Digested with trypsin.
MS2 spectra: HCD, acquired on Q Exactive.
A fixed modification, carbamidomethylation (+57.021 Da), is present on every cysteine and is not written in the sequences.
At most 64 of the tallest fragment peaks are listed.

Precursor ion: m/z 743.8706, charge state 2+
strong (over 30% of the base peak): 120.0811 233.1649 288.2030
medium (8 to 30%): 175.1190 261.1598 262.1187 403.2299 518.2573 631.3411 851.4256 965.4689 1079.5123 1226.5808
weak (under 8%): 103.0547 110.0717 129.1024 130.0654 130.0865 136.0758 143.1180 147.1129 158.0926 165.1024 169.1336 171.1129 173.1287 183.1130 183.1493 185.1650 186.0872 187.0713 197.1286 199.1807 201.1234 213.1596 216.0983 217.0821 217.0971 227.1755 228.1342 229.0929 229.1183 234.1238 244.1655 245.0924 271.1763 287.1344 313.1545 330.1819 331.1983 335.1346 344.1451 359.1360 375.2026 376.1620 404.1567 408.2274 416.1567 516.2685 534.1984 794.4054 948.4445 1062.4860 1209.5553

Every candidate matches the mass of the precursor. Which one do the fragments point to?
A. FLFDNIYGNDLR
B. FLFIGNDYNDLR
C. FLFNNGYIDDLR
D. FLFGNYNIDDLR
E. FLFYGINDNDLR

FLFNNGYIDDLR (C). Matching the b and y ions to the spectrum gives 7 for A, 7 for B, 12 for C, 9 for D and 7 for E.

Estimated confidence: 99%
Identified fragments:
- 120.0811: immonium F
- 136.0758: immonium Y
- 158.0926: y1-NH3
- 175.1190: y1
- 201.1234: int. ID-CO
- 229.0929: int. NN
- 229.1183: int. ID
- 233.1649: a2
- 234.1238: int. FN-CO
- 261.1598: b2
- 262.1187: int. FN
- 271.1763: y2-NH3
- 288.2030: y2
- 335.1346: int. NGY
- 344.1451: int. IDD
- 375.2026: int. LFN
- 376.1620: int. FNN
- 403.2299: y3
- 408.2274: b3
- 518.2573: y4
- 631.3411: y5
- 794.4054: y6
- 851.4256: y7
- 948.4445: y8-NH3
- 965.4689: y8
- 1062.4860: y9-NH3
- 1079.5123: y9
- 1209.5553: y10-NH3
- 1226.5808: y10